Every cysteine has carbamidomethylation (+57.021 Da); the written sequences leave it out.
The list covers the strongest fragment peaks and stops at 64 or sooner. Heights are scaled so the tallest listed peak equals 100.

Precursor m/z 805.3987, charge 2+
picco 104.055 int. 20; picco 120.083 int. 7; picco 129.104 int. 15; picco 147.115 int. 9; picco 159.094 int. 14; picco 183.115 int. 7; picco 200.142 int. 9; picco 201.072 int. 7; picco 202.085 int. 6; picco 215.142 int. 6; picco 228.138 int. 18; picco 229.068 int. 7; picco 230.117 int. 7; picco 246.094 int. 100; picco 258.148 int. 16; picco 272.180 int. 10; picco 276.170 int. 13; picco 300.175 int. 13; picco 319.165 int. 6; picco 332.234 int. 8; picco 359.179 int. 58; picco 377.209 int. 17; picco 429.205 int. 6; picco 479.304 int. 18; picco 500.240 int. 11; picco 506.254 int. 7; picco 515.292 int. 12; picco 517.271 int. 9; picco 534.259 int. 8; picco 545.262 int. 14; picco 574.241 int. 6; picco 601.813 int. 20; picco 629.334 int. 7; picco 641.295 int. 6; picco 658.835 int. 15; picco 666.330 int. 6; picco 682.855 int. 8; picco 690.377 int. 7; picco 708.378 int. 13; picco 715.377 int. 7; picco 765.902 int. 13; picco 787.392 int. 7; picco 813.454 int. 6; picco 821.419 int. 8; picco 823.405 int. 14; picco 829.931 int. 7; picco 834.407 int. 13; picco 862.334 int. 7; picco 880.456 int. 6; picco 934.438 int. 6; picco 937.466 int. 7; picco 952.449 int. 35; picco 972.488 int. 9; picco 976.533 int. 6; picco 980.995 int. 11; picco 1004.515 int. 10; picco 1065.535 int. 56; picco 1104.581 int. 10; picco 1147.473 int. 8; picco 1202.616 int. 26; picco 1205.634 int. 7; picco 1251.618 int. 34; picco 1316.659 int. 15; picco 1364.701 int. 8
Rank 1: MNLWLEDNDFGKK - 0.99
Theoretical neutral mass: 1608.7606 Da; Matched intensity: 57%; Backbone bonds with an ion: 9 of 12; Protein match: Leucine--tRNA ligase (leuS, A0AAW8RHJ0); Taxon: Carnobacterium divergens
Assigned peaks:
147.12	y1
332.23	y3
479.30	y4
708.38	y6
823.41	y7
952.45	y8
1065.54	y9
1251.62	y10
1364.70	y11
682.86	y11²⁺
246.09	b2
359.18	b3
545.26	b4
787.39	b6
129.10	y1-H2O
934.44	y8-H2O
229.07	b2-NH3
200.14	int NL-CO
228.14	int NL
272.18	int LW-CO
300.18	int LW
104.06	imm(M)
120.08	imm(F)
159.09	imm(W)

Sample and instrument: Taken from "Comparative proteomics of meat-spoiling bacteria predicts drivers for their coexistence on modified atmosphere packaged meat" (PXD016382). Experimental condition: material: bacterial cells; medium: meat simulation medium; time: exponential growth phase. Enzyme used for proteolysis: trypsin. Run on Q Exactive HF-X, fragmented with HCD.